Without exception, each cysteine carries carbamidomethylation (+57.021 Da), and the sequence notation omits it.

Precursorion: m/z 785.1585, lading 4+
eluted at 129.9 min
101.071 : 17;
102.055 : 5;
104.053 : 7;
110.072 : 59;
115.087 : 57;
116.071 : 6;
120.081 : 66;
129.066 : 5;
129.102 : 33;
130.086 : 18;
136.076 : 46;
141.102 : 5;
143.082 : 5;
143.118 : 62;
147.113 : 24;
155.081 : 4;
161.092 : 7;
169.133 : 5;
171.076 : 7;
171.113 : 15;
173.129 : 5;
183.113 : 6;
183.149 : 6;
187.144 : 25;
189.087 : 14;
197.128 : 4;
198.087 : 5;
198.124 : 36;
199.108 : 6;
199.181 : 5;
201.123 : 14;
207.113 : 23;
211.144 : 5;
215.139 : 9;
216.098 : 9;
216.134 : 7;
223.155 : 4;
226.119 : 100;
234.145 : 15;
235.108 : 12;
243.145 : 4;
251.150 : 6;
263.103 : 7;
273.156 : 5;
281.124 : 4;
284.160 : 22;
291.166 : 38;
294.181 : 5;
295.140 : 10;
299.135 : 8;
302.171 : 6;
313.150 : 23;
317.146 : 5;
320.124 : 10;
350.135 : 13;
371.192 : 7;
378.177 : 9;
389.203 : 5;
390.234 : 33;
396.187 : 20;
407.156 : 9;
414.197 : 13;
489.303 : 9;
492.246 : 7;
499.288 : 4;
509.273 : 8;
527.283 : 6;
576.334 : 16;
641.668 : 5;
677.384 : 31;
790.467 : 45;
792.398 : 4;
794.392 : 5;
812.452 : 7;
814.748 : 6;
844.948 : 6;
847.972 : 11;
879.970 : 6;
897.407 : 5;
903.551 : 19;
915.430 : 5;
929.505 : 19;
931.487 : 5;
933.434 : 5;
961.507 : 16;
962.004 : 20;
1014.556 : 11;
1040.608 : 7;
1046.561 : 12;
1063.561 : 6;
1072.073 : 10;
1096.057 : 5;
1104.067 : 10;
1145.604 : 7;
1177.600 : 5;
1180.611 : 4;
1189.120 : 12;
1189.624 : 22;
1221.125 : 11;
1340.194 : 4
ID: GLPQSTISFDGIYANM[+15.9949]RMVHILTSVVGSK (confidence 50%); GLPQSTISFDGIYANMRM[+15.9949]VHILTSVVGSK (confidence 50%)
Protein: Ataxin-2 (ATXN2, Q99700)
Position in protein: 251-279
Species: Homo sapiens
Peak annotations for the first candidate:
immonium Q: 101.071
immonium M: 104.053
immonium H: 110.072
immonium F: 120.081
y(1)-H2O: 129.102
y(1)-NH3: 130.086
immonium Y: 136.076
a(2): 143.118
y(1): 147.113
ST-CO internal: 161.092
ST-H2O internal: 171.076
b(2): 171.113
IS-CO internal: 173.129
IS-H2O internal: 183.113
LP-CO internal: 183.149
TI-CO internal: 187.144
ST internal: 189.087
TI-H2O internal: 197.128
QS-H2O internal: 198.087
PQ-CO internal: 198.124
IS internal: 201.123
SF-CO internal: 207.113
LP internal: 211.144
TI internal: 215.139
QS internal: 216.098
y(2)-H2O: 216.134
HI-CO internal: 223.155
PQ internal: 226.119
y(2): 234.145
SF internal: 235.108
HI internal: 251.150
FD internal: 263.103
y(3)-H2O: 273.156
STI-H2O internal: 284.160
y(3): 291.166
PQS-H2O internal: 295.140
QST-H2O internal: 299.135
STI internal: 302.171
PQS internal: 313.150
QST internal: 317.146
FDG internal: 320.124
SFD internal: 350.135
STIS internal: 389.203
y(4): 390.234
SFDG internal: 407.156
PQST internal: 414.197
y(5): 489.303
PQSTI internal: 527.283
y(6): 576.334
y(7): 677.384
y(8): 790.467
y(16)-CH4SO^2+: 847.972
y(16)^2+: 879.970
y(9): 903.551
y(17)-CH4SO^2+: 929.505
b(9): 931.487
y(17)^2+: 961.507
y(17)^2+ isotope: 962.004
y(19)-CH4SO^2+: 1014.556
y(10): 1040.608
y(19)^2+: 1046.561
y(20)-CH4SO^2+: 1072.073
y(20)^2+: 1104.067
y(21)-CH4SO^2+: 1145.604
y(21)^2+: 1177.600
y(22)-CH4SO^2+: 1189.120
y(22)-CH4SO^2+ isotope: 1189.624
y(22)^2+: 1221.125

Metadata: The specimen is from Homo sapiens. The sample: material: cells; method: Q Exactive LC-MS/MS. Fragmentation | HCD.